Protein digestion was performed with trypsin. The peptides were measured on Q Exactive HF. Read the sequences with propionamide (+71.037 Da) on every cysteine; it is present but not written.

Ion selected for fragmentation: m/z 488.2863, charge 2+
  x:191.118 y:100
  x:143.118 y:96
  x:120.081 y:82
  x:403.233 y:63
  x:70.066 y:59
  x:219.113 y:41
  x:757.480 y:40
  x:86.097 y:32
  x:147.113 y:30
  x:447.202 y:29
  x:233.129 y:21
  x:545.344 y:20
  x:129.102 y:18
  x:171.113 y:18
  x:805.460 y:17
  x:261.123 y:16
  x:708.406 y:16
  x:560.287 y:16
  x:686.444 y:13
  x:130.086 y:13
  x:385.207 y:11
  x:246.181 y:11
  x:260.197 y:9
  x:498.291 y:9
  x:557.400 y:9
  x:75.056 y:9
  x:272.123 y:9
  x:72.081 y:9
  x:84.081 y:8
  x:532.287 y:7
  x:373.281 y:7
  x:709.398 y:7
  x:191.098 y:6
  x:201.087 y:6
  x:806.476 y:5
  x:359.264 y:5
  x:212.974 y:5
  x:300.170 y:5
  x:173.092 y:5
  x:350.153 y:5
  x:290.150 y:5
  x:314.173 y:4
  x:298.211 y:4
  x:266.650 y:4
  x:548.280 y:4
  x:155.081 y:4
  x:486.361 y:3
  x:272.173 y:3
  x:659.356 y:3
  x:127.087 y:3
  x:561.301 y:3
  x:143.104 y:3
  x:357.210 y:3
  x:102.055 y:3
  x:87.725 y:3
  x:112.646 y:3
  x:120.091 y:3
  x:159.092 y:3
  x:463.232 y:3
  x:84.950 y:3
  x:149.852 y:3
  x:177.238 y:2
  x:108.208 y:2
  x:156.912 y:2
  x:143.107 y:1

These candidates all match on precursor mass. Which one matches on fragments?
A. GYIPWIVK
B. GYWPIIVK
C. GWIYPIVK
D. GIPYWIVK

It's D: GIPYWIVK. b and y ions matched in the spectrum: 4 for A, 3 for B, 3 for C and 8 for D.

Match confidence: 99%
Labelled peaks: 70.066 is Imm-P, 72.081 is Imm-V, 84.081 is Imm-K-17, 86.097 is Imm-L/I, 129.102 is y1-18, 130.086 is y1-17, 143.118 is a2, 147.113 is y1, 159.092 is Imm-W, 171.113 is b2, 233.129 is PY-28 internal, 246.181 is y2, 261.123 is PY internal, 272.173 is WI-28 internal, 300.170 is WI internal, 359.264 is y3, 403.233 is y6^2+, 447.202 is PYW internal, 463.232 is YWI internal, 545.344 is y4, 560.287 is IPYW internal, 659.356 is PYWIV internal, 708.406 is y5, 805.460 is y6
Probable second peptide in the scan: AFAEALLLK, 2+, precursor 488.30. Ions: 219.113 is b2, 260.197 is y2, 290.150 is b3, 373.281 is y3, 486.361 is y4, 557.400 is y5, 686.444 is y6, 757.480 is y7